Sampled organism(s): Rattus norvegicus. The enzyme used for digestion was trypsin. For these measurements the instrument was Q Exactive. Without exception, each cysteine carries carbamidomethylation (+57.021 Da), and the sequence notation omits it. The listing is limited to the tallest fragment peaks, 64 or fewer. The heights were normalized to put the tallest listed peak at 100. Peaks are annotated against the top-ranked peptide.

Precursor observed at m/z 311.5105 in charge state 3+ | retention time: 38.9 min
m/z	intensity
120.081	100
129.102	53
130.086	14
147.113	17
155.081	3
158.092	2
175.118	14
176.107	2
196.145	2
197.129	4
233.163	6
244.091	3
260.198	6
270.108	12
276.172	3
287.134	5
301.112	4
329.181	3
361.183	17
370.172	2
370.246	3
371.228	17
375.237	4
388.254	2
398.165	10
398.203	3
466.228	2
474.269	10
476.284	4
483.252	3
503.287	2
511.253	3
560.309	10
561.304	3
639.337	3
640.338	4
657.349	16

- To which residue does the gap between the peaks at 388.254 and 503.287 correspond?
  The residue matching the gap of 115.033 is aspartate (D), residue mass 115.027.

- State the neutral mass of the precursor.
  Applying (m/z − 1.00728) × 3 yields 931.510 Da.

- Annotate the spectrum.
  y1 +K = 147.113; y2 +I = 260.198; y3 +Q = 388.254; y4 +D = 503.287; y5 +G = 560.309; y6 +P = 657.349; y6^2 = 329.181; b2 +FK = 276.172; y1-18 = 129.102; y1-17 = 130.086; y3-18 = 370.246; y3-17 = 371.228; y6-18 = 639.337; y6-17 = 640.338; int(PG) = 155.081; int(DQ) = 244.091; int(PGD) = 270.108; int(GDQ) = 301.112; int(PGDQ) = 398.165; int(KPGD) = 398.203; int(PGDQI) = 511.253; imm. F = 120.081

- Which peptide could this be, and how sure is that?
  FKPGDQIK
Est. probability: 99%
Next best: none

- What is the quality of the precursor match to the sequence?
  Computed m/z 311.5115, giving -3.3 ppm error.

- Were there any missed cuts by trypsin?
  No missed cleavages.

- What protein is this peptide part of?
  Ferric-chelate reductase 1 (Frrs1, A0A8I6A9S0), residues 80 to 87.